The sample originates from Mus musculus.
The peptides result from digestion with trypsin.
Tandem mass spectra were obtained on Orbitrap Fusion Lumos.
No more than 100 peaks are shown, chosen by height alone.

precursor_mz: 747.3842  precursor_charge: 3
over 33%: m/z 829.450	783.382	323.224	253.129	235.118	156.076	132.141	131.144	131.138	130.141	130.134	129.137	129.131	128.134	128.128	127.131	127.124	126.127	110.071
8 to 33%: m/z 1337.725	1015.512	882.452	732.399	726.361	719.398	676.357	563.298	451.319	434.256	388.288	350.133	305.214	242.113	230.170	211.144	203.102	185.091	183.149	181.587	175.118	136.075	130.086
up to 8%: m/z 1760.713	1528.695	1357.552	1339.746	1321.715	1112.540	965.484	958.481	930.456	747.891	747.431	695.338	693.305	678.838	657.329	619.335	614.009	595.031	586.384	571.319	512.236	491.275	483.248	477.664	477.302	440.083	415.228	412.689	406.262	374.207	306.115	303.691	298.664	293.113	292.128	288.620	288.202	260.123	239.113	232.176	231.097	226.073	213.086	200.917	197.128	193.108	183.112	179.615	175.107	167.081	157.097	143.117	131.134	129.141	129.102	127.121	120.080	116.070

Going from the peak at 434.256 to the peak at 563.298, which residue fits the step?
The observed gap, 129.042, agrees with the residue mass of glutamate (E), 129.043.

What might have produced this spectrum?
[+304.2071]-EEYGVTELGEPSNSAVVR
Conf.: 0.99

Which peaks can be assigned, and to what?
132.141 [reporter], 129.131 [reporter], 128.134 [reporter], 126.127 [reporter], 130.141 [reporter], 130.134 [reporter], 127.131 [reporter], 131.138 [reporter], 131.144 [reporter], 128.128 [reporter], 129.137 [reporter], 127.124 [reporter], 829.450 [y8], 783.382 [b4], 1015.512 [y10], 136.075 [imm(Y)], 175.118 [y1], 305.214 [intact tag], 882.452 [b5], 563.298 [b2], 726.361 [b3], 732.399 [y7], 350.133 [int. EYG], 434.256 [b1], 1112.540 [b7], 965.484 [b6-H2O], 406.262 [a1], 131.134 [reporter], 127.121 [reporter], 129.141 [reporter], 415.228 [y8++]

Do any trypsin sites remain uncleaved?
Missed sites: 0.

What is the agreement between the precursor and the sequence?
Theory gives m/z 747.3837; the error is then +0.7 ppm.